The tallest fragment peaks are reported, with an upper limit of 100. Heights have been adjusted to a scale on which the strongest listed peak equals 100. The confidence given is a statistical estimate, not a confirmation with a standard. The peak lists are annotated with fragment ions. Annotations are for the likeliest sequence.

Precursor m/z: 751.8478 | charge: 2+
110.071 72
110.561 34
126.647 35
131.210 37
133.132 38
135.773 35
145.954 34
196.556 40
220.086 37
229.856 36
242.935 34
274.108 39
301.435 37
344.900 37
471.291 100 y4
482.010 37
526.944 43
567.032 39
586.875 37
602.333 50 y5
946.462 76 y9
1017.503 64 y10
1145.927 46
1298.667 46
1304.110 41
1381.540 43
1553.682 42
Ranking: {"GGQDGAAASGEMPNLK": "probable, 90%"}
Monoisotopic mass: 1501.6831 Da | Mass error: -1.4 ppm | Cleavages seen: 4 of 15 | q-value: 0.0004 | From protein: Prolactin regulatory element binding (PREB, A0A671TTE9) | Protein positions: 130-145 | Neutral mass: 1501.681 Da | Residues whose order the peaks leave open: G1-A6, A8-E11, P13-K16

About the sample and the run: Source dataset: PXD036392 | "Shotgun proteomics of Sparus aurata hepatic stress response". Biological source: Sparus aurata. Conditions of this sample: material: liver; trial: net handling; time: 45 days. Digestion enzyme: trypsin. Data were collected on Q Exactive.